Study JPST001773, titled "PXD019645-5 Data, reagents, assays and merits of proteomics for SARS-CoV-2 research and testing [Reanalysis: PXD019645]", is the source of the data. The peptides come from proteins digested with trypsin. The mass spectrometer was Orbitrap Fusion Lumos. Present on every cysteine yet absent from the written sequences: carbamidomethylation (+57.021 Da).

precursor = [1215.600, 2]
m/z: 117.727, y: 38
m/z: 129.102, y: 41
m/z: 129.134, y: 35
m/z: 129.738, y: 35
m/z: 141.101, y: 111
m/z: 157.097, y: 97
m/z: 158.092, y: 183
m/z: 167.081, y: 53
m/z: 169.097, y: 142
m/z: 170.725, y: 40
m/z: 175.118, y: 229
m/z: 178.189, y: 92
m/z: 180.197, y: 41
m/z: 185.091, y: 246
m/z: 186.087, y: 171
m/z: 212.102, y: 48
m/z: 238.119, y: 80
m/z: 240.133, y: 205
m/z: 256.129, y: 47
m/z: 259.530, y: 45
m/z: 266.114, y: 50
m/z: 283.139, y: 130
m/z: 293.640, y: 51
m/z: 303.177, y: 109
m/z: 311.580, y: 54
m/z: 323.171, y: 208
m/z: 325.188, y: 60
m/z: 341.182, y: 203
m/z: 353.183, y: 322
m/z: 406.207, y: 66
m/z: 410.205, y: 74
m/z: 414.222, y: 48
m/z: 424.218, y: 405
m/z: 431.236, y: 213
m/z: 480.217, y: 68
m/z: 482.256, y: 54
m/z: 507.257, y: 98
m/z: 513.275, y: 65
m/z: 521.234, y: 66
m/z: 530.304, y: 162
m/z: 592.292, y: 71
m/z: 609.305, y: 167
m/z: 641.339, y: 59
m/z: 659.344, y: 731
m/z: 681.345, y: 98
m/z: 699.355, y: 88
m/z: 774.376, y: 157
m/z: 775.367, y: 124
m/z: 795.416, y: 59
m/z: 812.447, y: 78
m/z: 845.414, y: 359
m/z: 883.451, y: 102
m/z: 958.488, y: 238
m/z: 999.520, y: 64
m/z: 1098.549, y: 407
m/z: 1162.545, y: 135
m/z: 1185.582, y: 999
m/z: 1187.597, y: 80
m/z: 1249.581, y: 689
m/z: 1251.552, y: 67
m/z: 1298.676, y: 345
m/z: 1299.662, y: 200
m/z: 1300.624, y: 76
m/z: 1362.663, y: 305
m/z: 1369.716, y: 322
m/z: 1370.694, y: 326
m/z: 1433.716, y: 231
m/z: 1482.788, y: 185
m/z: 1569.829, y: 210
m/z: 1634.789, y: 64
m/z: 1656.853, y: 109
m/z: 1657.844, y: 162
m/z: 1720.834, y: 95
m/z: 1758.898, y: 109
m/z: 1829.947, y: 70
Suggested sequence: NAPSPAATSSIAISGM[Oxidation]IADEVQQR (prob. 50%); or NAPSPAATSSLAISGM[Oxidation]IADEVQQR (prob. 50%)
Measured neutral mass: 2429.185 Da
Peak identities (top candidate): {"a2": 158.092, "y1": 175.118, "b2": 186.087, "internal APS-H2O": 238.119, "internal PAA": 240.133, "internal APS": 256.129, "b3-NH3": 266.114, "b3": 283.139, "y2": 303.177, "internal PAAT": 341.182, "internal APSP": 353.183, "internal PSPAA": 424.218, "y3": 431.236, "y4-NH3": 513.275, "b6-NH3": 521.234, "y4": 530.304, "b7": 609.305, "y5-H2O": 641.339, "y5": 659.344, "y6": 774.376, "y7": 845.414, "y8": 958.488, "y10-CH4SO": 1098.549, "y10": 1162.545, "y11-CH4SO": 1185.582, "y11": 1249.581, "y12-CH4SO": 1298.676, "y12": 1362.663, "y13": 1433.716, "y14-CH4SO": 1482.788, "y15-CH4SO": 1569.829, "y16-CH4SO": 1656.853, "y16-CH4SO isotope": 1657.844, "y16": 1720.834}